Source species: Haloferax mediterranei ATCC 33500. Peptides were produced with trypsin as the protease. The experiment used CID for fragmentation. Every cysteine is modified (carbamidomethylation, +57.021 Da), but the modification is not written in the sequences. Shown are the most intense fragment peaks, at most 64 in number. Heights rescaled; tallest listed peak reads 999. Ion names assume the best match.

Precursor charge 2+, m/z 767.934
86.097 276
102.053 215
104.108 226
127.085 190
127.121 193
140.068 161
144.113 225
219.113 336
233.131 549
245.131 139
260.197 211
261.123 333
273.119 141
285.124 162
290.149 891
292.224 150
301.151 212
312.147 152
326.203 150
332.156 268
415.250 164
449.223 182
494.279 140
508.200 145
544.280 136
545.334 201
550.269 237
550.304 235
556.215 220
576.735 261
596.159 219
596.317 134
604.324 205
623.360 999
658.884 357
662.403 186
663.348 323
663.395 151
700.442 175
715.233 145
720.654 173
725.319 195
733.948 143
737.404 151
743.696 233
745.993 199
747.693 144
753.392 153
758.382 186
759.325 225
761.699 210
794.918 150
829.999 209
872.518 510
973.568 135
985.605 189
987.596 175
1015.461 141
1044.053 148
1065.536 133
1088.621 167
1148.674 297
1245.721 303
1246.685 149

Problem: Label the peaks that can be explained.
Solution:
| m/z | ion |
|---|---|
| 86.097 | L/I immonium |
| 219.113 | b2 |
| 260.197 | y2 |
| 290.149 | b3 |
| 550.269 | b5 |
| 623.360 | y12 2+ |
| 658.884 | y13 2+ |
| 663.348 | b6 |
| 700.442 | y7 |
| 872.518 | y9 |
| 985.605 | y10 |
| 1148.674 | y11 |
| 1245.721 | y12 |

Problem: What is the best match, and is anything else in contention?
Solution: FAAPYITAGNVGLLK (firm, 99%)

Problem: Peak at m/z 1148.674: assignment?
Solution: Identity of m/z 1148.674: y11 - the last 11 residues (YITAGNVGLLK), charge 1+.

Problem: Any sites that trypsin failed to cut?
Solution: The peptide contains none.

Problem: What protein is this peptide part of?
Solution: Succinate-semialdehyde dehydrogenase (gabD, I3RAA8), residues 139 to 153.

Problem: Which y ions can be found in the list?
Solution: y2, y7, y9, y10, y11, y12 and y13.